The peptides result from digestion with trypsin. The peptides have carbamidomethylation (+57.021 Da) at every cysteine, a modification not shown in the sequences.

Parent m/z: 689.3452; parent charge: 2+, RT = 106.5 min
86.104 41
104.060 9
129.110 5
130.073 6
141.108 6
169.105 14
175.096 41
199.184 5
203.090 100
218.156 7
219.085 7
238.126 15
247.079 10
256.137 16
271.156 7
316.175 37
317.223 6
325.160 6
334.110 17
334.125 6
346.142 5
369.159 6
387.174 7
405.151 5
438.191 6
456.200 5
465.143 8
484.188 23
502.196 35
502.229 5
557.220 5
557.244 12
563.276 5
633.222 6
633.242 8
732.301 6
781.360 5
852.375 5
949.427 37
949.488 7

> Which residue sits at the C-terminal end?
Residue: lysine (K).

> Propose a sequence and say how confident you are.
MAIIPASMDMVAK
Confidence: very high
Lower-ranked matches: nothing close

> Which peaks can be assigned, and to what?
* 175.10 = a2
* 203.09 = b2
* 218.16 = y2
* 219.09 = internal SM
* 247.08 = internal MD
* 316.18 = b3
* 317.22 = y3
* 334.11 = internal SMD
* 346.14 = internal DMV
* 387.17 = internal PASM
* 405.15 = internal ASMD
* 502.20 = internal PASMD
* 563.28 = y5
* 633.24 = internal PASMDM
* 781.36 = y7
* 852.38 = y8
* 949.43 = y9

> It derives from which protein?
Flavin prenyltransferase UbiX (ubiX, O26011, Helicobacter pylori), residues 82 to 94.

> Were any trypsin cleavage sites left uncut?
No, none.